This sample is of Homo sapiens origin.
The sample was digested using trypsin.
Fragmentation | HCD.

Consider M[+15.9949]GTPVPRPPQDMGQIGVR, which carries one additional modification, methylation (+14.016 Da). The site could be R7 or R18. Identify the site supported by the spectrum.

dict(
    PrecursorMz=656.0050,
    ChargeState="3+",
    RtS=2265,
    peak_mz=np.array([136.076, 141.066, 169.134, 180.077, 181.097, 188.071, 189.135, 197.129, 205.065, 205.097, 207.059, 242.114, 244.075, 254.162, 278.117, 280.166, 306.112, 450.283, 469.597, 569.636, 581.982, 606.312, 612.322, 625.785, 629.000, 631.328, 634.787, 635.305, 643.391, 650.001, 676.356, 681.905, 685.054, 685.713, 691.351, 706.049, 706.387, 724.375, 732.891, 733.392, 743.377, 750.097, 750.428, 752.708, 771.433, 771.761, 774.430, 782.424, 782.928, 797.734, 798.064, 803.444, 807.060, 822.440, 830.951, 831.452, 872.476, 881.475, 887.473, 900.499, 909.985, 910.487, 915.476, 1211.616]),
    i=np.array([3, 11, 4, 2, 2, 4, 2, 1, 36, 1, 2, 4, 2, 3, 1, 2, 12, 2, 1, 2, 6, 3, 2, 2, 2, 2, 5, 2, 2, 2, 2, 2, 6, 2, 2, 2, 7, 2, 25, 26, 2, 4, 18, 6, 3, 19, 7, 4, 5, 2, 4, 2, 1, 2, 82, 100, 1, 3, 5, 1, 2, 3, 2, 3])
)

R18 accounts for y11²⁺ at 606.312, y7 at 774.430 and y11 at 1211.616, which R7 cannot do. Assigned site R18: M[+15.9949]GTPVPRPPQDMGQIGVR[+14.0157].

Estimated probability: 0.99
Ion assignments: y1 189.135, y6 643.391, y7 774.430, y11 1211.616, y11²⁺ 606.312, y13²⁺ 732.891, y14²⁺ 782.424, y15²⁺ 830.951, y16²⁺ 881.475, y17²⁺ 909.985, b2 205.065, b3 306.112, y13-NH3²⁺ 724.375, y15-NH3²⁺ 822.440, y16-H2O²⁺ 872.476, b2-CH4SO 141.066, b3-CH4SO 242.114, a3 278.117, p-H2O³⁺ 650.001, internal PVPR 450.283, internal PRPPQD 691.351, y13²⁺ iso1 733.392, y14²⁺ iso1 782.928, y15²⁺ iso1 831.452, y17²⁺ iso1 910.487